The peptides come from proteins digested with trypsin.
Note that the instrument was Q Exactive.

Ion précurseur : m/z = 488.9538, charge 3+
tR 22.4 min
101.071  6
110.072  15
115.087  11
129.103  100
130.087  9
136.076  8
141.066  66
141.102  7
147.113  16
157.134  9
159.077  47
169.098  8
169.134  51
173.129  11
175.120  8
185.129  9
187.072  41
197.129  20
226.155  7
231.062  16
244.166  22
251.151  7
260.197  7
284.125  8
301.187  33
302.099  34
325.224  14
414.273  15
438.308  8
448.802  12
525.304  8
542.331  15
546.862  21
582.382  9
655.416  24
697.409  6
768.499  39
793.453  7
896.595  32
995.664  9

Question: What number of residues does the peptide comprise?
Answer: The peptide has 14 residues.

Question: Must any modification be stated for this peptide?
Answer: Nope.

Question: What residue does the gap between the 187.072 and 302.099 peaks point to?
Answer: The gap equals 115.027 and corresponds to aspartate (D), which has a residue mass of 115.027.

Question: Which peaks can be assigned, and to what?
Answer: imm(Q) 101.071 | y1-H2O 129.103 | y1-NH3 130.087 | AP-CO internal 141.102 | y1 147.113 | a2 159.077 | AP internal 169.098 | PV-CO internal 169.134 | b2 187.072 | PV internal 197.129 | y2-H2O 226.155 | DD internal 231.062 | y2 244.166 | DAP internal 284.125 | y3 301.187 | b3 302.099 | PVK internal 325.224 | y4 414.273 | PVKL internal 438.308 | y8^2+ 448.802 | y5-NH3 525.304 | y5 542.331 | y10^2+ 546.862 | y11^2+ 582.382 | y6 655.416 | y13^2+ 697.409 | y7 768.499 | y8 896.595 | y9 995.664

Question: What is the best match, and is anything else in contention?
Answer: ADDAPVKLIQIGPK
Conf.: 99%

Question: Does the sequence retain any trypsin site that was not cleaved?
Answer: The sequence shows 1: after K7.

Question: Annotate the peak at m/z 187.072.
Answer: For m/z 187.072, the assignment is b2: the first 2 residues (AD), charge 1+.

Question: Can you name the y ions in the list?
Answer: y1, y2, y3, y4, y5, y6, y7, y8, y9, y10, y11 and y13.